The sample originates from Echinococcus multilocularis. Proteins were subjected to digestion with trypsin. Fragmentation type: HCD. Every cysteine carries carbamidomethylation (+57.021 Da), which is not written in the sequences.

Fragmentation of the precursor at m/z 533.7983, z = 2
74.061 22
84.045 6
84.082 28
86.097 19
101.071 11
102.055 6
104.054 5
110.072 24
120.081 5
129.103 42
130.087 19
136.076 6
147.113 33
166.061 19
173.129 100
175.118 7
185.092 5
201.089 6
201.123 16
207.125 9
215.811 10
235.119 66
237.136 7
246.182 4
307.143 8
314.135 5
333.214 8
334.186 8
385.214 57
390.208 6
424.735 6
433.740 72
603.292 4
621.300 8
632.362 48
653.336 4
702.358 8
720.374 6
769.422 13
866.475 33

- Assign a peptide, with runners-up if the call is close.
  {"TVPHVAESVK": "99%"}

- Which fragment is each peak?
  147.113: y1 +K; 246.182: y2 +V; 333.214: y3 +S; 632.362: y6 +VAE; 769.422: y7 +H; 385.214: y7²⁺; 866.475: y8 +P; 433.740: y8²⁺; 201.123: b2 +TV; 129.103: y1-H2O; 130.087: y1-NH3; 424.735: y8-H2O²⁺; 74.061: a1; 173.129: a2; 201.089: internal-AE; 207.125: internal-PH-CO; 235.119: internal-PH; 237.136: internal-HV; 334.186: internal-VPH; 621.300: internal-PHVAES; 84.045: immonium E-H2O; 84.082: immonium K-NH3; 102.055: immonium E; 110.072: immonium H

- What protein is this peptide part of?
  phosphoenolpyruvate carboxykinase (GTP) (I3NX80), residues 121 to 130; number of other genes with the same peptide: 1.

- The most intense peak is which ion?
  m/z 173.129 is labelled a2, which refers to the first 2 residues (TV), charge 1+, minus CO.

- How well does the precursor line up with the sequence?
  Error in ppm: +0.2 (calculated m/z 533.7982).

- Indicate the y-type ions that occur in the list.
  y1, y2, y3, y6, y7 and y8.